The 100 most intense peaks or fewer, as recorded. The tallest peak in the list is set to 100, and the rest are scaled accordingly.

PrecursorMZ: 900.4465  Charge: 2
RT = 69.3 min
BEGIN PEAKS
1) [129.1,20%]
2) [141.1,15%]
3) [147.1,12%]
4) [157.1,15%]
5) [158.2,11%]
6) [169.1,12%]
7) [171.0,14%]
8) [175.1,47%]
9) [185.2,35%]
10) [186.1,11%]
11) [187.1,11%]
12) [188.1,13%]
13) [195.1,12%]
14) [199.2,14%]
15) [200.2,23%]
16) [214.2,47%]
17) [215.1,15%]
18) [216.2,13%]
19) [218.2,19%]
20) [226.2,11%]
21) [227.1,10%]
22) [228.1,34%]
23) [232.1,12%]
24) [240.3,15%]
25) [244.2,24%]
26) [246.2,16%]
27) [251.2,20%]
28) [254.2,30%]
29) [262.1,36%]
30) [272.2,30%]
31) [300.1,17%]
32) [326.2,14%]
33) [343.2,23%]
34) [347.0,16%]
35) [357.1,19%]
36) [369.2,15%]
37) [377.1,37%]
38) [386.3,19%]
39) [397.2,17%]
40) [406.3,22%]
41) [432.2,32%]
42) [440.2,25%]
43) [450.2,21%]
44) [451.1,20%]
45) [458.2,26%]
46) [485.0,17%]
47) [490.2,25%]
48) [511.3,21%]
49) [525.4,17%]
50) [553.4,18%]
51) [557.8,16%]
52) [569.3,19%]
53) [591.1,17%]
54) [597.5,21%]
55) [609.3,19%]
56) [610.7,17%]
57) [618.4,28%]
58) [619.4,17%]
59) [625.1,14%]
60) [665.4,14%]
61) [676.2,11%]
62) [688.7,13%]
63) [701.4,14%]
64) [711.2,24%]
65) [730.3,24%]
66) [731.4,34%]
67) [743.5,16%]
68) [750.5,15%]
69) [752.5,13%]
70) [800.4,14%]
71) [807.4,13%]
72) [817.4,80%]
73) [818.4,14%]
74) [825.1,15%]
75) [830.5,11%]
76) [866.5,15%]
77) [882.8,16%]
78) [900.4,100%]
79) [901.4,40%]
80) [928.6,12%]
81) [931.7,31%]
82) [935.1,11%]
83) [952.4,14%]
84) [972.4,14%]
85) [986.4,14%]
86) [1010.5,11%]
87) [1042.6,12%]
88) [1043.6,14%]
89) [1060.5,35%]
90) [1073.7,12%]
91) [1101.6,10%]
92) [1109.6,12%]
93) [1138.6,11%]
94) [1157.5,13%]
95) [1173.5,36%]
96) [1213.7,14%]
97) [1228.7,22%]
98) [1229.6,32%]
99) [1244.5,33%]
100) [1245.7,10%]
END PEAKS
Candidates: {"VNIGTAALENPQWC(+57.02)AR": 0.99}
Modifications: carbamidomethylation on C14
Molecular formula: C77H122N24O24S
Calculated monoisotopic mass: 1798.8785 Da
Mass error: -0.0 ppm
Bond coverage: 8 of 15
Protein's organism: Mycolicibacterium smegmatis
Measured neutral mass: 1798.878 Da
Identified fragments:
175.1,y1
214.2,b2
228.1,y2-H2O
246.2,y2
406.3,y3
609.3,b7-H2O
817.4,y6
818.4,y6 isotope
1060.5,y8
1173.5,y9
1244.5,y10

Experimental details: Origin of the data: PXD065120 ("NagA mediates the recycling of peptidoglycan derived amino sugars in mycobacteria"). The sample derives from Mycolicibacterium smegmatis. Sample conditions: material: whole cells; medium: Middlebrook 7H9; time: mid-exponential phase (OD600 0.8); genotype: nagA deletion mutant. Peptides were produced with trypsin as the protease. Measured on Orbitrap Fusion. MS2 resolution: low (0.5 m/z tolerance).